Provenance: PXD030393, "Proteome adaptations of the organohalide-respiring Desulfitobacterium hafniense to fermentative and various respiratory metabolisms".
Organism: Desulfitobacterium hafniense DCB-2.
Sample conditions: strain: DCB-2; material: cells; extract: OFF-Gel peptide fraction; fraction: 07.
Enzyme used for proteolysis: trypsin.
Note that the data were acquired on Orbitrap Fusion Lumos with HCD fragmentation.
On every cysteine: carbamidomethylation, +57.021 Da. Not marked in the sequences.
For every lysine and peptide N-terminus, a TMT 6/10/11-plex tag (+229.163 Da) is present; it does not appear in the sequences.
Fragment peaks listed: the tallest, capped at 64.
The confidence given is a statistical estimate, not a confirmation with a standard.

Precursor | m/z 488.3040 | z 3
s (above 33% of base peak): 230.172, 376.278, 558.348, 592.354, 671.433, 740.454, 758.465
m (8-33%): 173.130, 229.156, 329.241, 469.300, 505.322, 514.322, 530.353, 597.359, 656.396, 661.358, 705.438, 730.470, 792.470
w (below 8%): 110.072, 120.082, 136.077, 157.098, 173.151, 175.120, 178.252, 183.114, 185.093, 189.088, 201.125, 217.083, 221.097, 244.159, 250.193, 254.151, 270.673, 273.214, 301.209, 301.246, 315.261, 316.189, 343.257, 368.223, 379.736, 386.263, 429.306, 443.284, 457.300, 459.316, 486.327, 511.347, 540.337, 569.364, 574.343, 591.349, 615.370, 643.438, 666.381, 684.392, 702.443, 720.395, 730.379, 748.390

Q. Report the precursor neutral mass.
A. 1461.890 Da, obtained as 3 × (m/z − 1.00728).

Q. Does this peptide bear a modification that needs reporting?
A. Negative.

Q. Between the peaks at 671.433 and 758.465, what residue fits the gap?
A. Observed difference: 87.032. Matching residue: serine (S). Residue mass: 87.032.

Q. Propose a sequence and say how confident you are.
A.
1. VGTALSISEK (confident, 99%)

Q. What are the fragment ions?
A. 173.13: internal LS-CO, 183.11: internal LS-H2O, 189.09: internal SE-CO, 201.13: internal LS, 217.08: internal SE, 230.17: cleaved tag, 244.16: y(2)-H2O^2, 301.25: a(1), 329.24: b(1), 376.28: y(1), 386.26: b(2), 459.32: a(3), 469.30: b(3)-H2O, 505.32: y(2), 530.35: a(4), 540.34: b(4)-H2O, 558.35: b(4), 574.34: y(3)-H2O, 592.35: y(3), 643.44: a(5), 671.43: b(5), 705.44: y(4), 730.47: a(6), 740.45: b(6)-H2O, 758.47: b(6), 792.47: y(5)

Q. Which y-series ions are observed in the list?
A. y1, y2, y3, y4 and y5.

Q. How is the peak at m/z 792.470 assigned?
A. m/z 792.470: y(5), the last 5 residues (SISEK), charge 1+.

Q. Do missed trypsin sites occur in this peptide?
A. Zero missed sites.

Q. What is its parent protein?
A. N-acetylmuramoyl-L-alanine amidase (Dhaf_2674, B8FW88), residues 40 to 49.